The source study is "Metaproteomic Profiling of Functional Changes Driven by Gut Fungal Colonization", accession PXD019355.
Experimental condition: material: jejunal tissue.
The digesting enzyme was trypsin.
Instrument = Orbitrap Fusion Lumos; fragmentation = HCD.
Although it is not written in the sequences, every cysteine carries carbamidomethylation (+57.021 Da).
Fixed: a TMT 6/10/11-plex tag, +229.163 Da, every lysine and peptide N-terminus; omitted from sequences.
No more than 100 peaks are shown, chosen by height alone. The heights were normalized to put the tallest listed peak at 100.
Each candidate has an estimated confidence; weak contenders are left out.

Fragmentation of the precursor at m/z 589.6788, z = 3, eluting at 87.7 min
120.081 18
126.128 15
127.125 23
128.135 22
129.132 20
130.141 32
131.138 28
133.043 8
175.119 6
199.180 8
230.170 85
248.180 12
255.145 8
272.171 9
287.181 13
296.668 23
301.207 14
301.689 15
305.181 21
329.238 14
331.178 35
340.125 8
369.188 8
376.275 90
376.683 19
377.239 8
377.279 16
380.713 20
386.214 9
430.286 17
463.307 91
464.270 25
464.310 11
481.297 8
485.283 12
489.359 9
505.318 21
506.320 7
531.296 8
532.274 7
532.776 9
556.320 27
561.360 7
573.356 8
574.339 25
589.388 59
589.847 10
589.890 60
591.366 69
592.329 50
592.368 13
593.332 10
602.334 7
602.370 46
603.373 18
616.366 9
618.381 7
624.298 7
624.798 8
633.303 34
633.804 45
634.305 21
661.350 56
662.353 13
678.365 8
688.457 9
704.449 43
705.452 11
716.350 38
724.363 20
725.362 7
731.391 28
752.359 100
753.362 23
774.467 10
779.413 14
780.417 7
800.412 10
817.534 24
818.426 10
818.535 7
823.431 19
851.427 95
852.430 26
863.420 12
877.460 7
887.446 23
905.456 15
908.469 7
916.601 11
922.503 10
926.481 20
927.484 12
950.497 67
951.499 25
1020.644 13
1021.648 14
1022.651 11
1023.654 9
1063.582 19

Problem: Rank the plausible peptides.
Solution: AYQCVVLLQSK
Estimated confidence: 0.99
Close rivals: nothing close

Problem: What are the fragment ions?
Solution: 752.359 b4, 851.427 b5, 463.307 y2, 376.275 y1, 230.170 tag ion, 591.366 y3, 950.497 b6, 592.329 b3, 704.449 y4, 130.141 reporter, 131.138 reporter, 852.430 b5 isotope, 574.339 y3-NH3, 951.499 b6 isotope, 464.270 b2, 817.534 y5, 127.125 reporter, 753.362 b4 isotope, 128.135 reporter, 724.363 a4, 129.132 reporter, 1063.582 b7, 823.431 a5, 377.279 y1 isotope, 126.128 reporter, 301.207 b1, 287.181 y3-H2O++, 592.368 y3 isotope, 705.452 y4 isotope, 916.601 y6, 464.310 y2 isotope, 593.332 b3 isotope, 922.503 a6, 573.356 y3-H2O, 133.043 imm. C(cam), 725.362 a4 isotope, 818.535 y5 isotope